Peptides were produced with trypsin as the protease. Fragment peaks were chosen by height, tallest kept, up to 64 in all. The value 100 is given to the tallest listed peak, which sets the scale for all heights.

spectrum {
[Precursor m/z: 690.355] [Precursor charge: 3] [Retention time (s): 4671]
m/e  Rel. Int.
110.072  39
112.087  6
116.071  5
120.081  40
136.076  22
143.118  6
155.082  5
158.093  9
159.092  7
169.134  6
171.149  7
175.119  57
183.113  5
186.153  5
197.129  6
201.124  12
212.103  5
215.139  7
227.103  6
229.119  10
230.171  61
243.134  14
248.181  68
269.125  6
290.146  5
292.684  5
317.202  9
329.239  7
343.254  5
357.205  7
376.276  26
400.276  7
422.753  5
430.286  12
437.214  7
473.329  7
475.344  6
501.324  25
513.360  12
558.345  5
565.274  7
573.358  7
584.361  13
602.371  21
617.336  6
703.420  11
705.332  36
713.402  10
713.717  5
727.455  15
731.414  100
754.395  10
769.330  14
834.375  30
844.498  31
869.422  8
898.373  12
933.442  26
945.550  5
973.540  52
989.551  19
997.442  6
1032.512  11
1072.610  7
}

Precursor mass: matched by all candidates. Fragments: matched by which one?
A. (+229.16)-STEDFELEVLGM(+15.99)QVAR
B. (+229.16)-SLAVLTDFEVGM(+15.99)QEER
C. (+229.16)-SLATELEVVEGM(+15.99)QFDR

(C)
The b and y ion matches total 2 for A, 4 for B and 15 for C.

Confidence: confident
Peak assignments: 175.119 (y1), 290.146 (y2), 437.214 (y3), 565.274 (y4), 769.330 (y6), 898.373 (y7), 997.442 (y8), 317.202 (b1), 430.286 (b2), 501.324 (b3), 602.371 (b4), 731.414 (b5), 844.498 (b6), 973.540 (b7), 1072.610 (b8), 158.093 (y1-NH3), 705.332 (y6-CH4SO), 834.375 (y7-CH4SO), 933.442 (y8-CH4SO), 1032.512 (y9-CH4SO), 584.361 (b4-H2O), 713.402 (b5-H2O), 473.329 (a3), 703.420 (a5), 945.550 (a7), 201.124 (internal-EV-CO), 215.139 (internal-EL-CO), 229.119 (internal-EV), 243.134 (internal-EL), 112.087 (immonium R-NH3), 120.081 (immonium F), 230.171 (intact tag)